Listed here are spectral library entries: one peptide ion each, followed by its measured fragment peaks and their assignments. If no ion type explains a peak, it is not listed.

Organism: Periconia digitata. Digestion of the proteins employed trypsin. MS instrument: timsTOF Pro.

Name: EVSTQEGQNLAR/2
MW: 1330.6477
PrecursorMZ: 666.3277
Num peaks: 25
201.120 3 a2
298.134 6 b3-H2O
359.232 4 y3
399.181 9 b4-H2O
446.185 5 internal STQE
473.278 12 y4
527.239 10 b5-H2O
543.262 6 y10-H2O^2
545.249 7 b5
601.336 11 y5
641.331 5 y6-NH3
656.283 8 b6-H2O
658.355 84 y6
674.293 11 b6
769.386 11 y7-H2O
787.399 86 y7
897.445 9 y8-H2O
898.435 14 y8-NH3
915.458 64 y8
999.488 11 y9-NH3
1016.506 40 y9
1086.505 26 b10
1103.538 100 y10
1202.607 6 y11
1331.649 71 precursor
ID confidence: 0.99

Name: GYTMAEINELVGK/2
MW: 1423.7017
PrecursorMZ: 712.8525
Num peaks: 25
303.201 3 y3
304.126 7 b3-H2O
322.137 14 b3
416.283 5 y4
435.165 5 b4-H2O
453.179 8 b4
496.219 3 a5
506.202 6 b5-H2O
524.213 12 b5
527.316 4 y5-H2O
545.326 3 y5
593.815 4 y11-H2O^2
594.306 11 y11-NH3^2
635.245 5 b6-H2O
653.257 8 b6
659.368 29 y6
748.336 5 b7-H2O
766.346 3 b7
772.454 39 y7
883.487 3 y8-H2O
901.494 66 y8
954.518 5 y9-H2O
972.533 100 y9
1103.574 46 y10
1204.616 32 y11
ID confidence: 0.99

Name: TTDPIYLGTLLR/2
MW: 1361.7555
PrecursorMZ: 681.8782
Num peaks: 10
415.185 5 b4
502.342 6 y4
559.348 32 y5
580.834 16 y10^2
631.356 4 y11^2
655.422 3 y6-NH3
672.431 31 y6
835.496 81 y7
1045.637 100 y9
1160.664 14 y10
ID confidence: 0.99

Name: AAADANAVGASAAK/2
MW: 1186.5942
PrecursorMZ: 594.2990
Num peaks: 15
329.140 10 b4
400.175 9 b5
487.749 12 y11^2
497.186 13 b6-NH3
504.272 49 y6
603.341 62 y7
666.311 6 b8-H2O
674.371 33 y8
684.321 6 b8
788.419 100 y9
812.380 6 b10
859.454 39 y10
974.481 57 y11
1028.500 23 y12-NH3
1045.521 41 y12
ID confidence: 0.99

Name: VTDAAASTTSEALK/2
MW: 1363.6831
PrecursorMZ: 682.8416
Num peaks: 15
298.136 3 b3-H2O
440.215 3 b5-H2O
458.222 8 b5
529.258 4 b6
616.291 9 b7
648.350 12 y6
731.383 5 y7-H2O
749.398 7 y7
836.429 73 y8
907.466 100 y9
978.502 85 y10
1049.534 35 y11
1164.572 33 y12
1247.616 6 y13-H2O
1265.609 6 y13
ID confidence: 0.99

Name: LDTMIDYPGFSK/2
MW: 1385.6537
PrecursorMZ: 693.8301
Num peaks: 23
312.154 8 b3-H2O
330.161 18 b3
407.189 2 y7^2
438.228 4 y4
443.191 9 b4-H2O
461.205 18 b4
535.285 59 y5
546.294 7 a5
556.272 6 b5-H2O
574.284 10 b5
579.782 4 y10^2
628.281 4 y11-H2O^2
685.325 8 precursor-NH3^2
689.318 4 b6
698.345 48 y6
795.379 3 y7-H2O
813.373 100 y7
852.373 7 b7
908.452 3 y8-H2O
926.458 92 y8
1057.496 29 y9
1158.537 24 y10
1273.583 16 y11
ID confidence: 0.99